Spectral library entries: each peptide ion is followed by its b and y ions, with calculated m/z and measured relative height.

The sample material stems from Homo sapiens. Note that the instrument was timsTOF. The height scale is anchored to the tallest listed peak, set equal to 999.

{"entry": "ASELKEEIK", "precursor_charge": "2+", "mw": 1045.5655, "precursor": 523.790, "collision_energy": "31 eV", "mz": [260.197, 288.119, 401.203, 518.282, 529.298, 646.377, 658.341, 759.461, 787.383, 888.504, 900.467, 975.536], "intensity": [902, 472, 187, 319, 742, 923, 368, 839, 999, 708, 416, 222], "ion": ["y2", "b3", "b4", "y4", "b5", "y5", "b6", "y6", "b7", "y7", "b8", "y8"]}

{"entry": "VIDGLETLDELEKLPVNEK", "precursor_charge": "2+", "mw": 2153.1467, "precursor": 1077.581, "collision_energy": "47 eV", "mz": [390.198, 586.320, 699.404, 827.499, 956.494, 956.541, 1198.620, 1198.668, 1313.695, 1327.663], "intensity": [747, 999, 940, 705, 747, 395, 546, 655, 227, 327], "ion": ["y3", "y5", "y6", "y7", "b9", "y8", "b11", "y10", "y11", "b12"]}

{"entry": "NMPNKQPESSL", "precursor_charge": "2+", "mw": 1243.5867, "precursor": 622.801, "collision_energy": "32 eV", "mz": [246.091, 306.166, 435.209, 532.261, 660.320, 713.340, 788.415, 902.458, 939.435, 999.511, 1026.467, 1113.499], "intensity": [967, 212, 425, 920, 275, 739, 448, 999, 307, 967, 535, 244], "ion": ["b2", "y3", "y4", "y5", "y6", "b6", "y7", "y8", "b8", "y9", "b9", "b10"]}

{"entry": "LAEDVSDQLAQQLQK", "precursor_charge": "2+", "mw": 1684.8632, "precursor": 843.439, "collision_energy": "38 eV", "mz": [275.171, 314.171, 388.255, 429.198, 516.314, 528.266, 615.298, 644.373, 715.410, 730.325, 828.494, 858.384, 956.552, 971.468, 1042.505, 1071.579, 1158.611, 1170.564, 1257.680, 1298.622, 1372.707, 1411.706, 1539.765], "intensity": [558, 691, 764, 903, 823, 521, 735, 999, 411, 646, 272, 397, 764, 441, 463, 624, 624, 411, 602, 375, 250, 580, 566], "ion": ["y2", "b3", "y3", "b4", "y4", "b5", "b6", "y5", "y6", "b7", "y7", "b8", "y8", "b9", "b10", "y9", "y10", "b11", "y11", "b12", "y12", "b13", "b14"]}

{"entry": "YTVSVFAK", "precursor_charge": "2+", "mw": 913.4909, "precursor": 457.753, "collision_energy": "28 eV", "mz": [265.118, 365.218, 464.287, 551.319, 650.387, 751.435], "intensity": [447, 665, 144, 291, 999, 350], "ion": ["b2", "y3", "y4", "y5", "y6", "y7"]}

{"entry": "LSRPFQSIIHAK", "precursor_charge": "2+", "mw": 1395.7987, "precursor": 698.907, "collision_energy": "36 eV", "mz": [355.209, 357.224, 468.293, 668.409, 729.404, 796.468, 816.436, 929.520, 943.536, 1040.589, 1042.604, 1179.663], "intensity": [672, 495, 327, 477, 345, 902, 628, 310, 592, 424, 981, 999], "ion": ["y3", "b3", "y4", "y6", "b6", "y7", "b7", "b8", "y8", "y9", "b9", "b10"]}

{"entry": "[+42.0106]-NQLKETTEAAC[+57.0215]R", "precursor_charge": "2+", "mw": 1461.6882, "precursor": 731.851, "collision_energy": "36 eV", "mz": [335.150, 406.187, 477.224, 526.298, 606.266, 655.341, 707.314, 756.389, 808.362, 937.404, 1288.584], "intensity": [735, 883, 503, 776, 768, 999, 991, 570, 520, 900, 636], "ion": ["y2", "y3", "y4", "b4", "y5", "b5", "y6", "b6", "y7", "y8", "b11"]}

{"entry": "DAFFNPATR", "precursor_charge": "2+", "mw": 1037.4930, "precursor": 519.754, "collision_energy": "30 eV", "mz": [276.167, 334.140, 347.204, 444.257, 481.208, 558.299, 595.251, 705.368, 852.436, 864.389], "intensity": [255, 262, 255, 575, 235, 602, 249, 999, 105, 166], "ion": ["y2", "b3", "y3", "y4", "b4", "y5", "b5", "y6", "y7", "b8"]}